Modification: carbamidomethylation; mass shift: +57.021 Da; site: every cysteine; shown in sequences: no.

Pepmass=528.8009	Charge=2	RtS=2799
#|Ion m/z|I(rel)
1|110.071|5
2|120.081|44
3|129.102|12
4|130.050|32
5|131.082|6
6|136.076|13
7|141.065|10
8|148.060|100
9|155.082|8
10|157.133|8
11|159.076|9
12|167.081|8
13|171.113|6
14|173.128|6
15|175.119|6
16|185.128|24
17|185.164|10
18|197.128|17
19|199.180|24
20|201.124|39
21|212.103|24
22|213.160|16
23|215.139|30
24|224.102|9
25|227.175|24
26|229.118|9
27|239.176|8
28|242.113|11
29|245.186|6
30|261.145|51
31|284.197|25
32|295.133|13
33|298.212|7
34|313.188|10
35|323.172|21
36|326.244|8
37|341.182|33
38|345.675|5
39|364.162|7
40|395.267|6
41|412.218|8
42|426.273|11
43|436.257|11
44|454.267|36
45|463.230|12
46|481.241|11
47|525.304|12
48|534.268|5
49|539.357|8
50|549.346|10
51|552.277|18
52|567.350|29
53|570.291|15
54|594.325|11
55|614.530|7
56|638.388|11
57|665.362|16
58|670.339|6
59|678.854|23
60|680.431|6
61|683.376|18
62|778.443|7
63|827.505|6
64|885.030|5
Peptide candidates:
1. ASAPGSVILLE (prob. 0.99)
Elemental formula: C47H81N11O16
Theoretical neutral mass: 1055.5863 Da
Protein: Phosphoglycerate kinase (PGK1, P00560)
Termini: one end was not made by the enzyme
Matched peaks:
y1 +E	148.060
y2 +L	261.145
b2 +AS	159.076
b7	570.291
b8 +I	683.376
y1-H2O	130.050
b2-H2O	141.065
b3-H2O	212.103
b7-H2O	552.277
b8-H2O	665.362
b9-H2O	778.443
a2	131.082
int. PGS-H2O	224.102
int. PGS	242.113
int. VIL	326.244
int. PGSV	341.182
int. PGSVI	454.267
int. PGSVIL	567.350

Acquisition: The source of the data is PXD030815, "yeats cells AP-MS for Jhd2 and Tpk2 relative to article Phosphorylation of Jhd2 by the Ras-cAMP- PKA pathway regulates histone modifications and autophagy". Species of origin: Saccharomyces cerevisiae. Recorded for this sample: material: affinity-purified protein complexes from cell lysate; medium: YPD rich medium; time: grown to OD600 1.0; extract: anti-FLAG or IgG bead affinity purification, on-bead trypsin digest. Protease: trypsin. Peptides were fragmented with HCD and the spectra were recorded on Q Exactive HF.